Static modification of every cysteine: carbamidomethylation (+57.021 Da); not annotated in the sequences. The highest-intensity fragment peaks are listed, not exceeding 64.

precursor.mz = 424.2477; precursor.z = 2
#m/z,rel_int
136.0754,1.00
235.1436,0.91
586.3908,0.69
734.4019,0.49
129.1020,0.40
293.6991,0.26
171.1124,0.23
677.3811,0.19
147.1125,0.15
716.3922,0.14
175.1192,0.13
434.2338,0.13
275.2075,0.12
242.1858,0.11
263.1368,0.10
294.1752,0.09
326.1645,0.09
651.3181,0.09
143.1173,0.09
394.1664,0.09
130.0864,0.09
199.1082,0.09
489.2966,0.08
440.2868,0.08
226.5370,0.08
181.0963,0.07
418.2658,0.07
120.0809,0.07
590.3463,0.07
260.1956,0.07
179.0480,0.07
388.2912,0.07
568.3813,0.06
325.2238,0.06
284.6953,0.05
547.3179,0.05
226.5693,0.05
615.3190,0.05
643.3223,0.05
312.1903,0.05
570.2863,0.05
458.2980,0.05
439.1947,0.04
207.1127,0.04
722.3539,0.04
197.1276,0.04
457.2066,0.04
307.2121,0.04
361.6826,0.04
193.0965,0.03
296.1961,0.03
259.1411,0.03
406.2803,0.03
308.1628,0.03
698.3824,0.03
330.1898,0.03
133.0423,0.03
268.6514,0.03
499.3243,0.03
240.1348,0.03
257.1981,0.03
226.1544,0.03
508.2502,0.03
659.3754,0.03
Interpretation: LGSTAGTIK (99%)
Elemental formula: C36H66N10O13; Monoisotopic mass: 846.4811 Da; Error: -0.3 ppm; Matched intensity: 30%; Backbone bonds with an ion: 7 of 8; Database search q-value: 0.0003; From protein: Pyruvate synthase subunit PorA (porA, A0ABX5QS07); Position in protein: 269-277; Taxon: Fervidobacterium changbaicum; Neutral mass: 846.481 Da; Specificity: one end was not made by the enzyme
Peaks accounted for: 734.4019 = y_8+, 129.1020 = y_1-H2O+, 171.1124 = b_2+, 677.3811 = y_7+, 147.1125 = y_1+, 716.3922 = y_8-H2O+, 242.1858 = y_2-H2O+, 143.1173 = a_2+, 130.0864 = y_1-NH3+, 489.2966 = y_5+, 418.2658 = y_4+, 590.3463 = y_6+, 260.1956 = y_2+, 570.2863 = b_7-H2O+, 330.1898 = y_7-H2O++, 240.1348 = b_3-H2O+, 659.3754 = y_7-H2O+

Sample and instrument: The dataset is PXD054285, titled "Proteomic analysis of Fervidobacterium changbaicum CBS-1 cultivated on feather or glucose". Taxon: Fervidobacterium changbaicum. Sample conditions: strain: CBS-1; genome: CP026721. The enzyme used for digestion was trypsin. MS instrument: Orbitrap Exploris 480.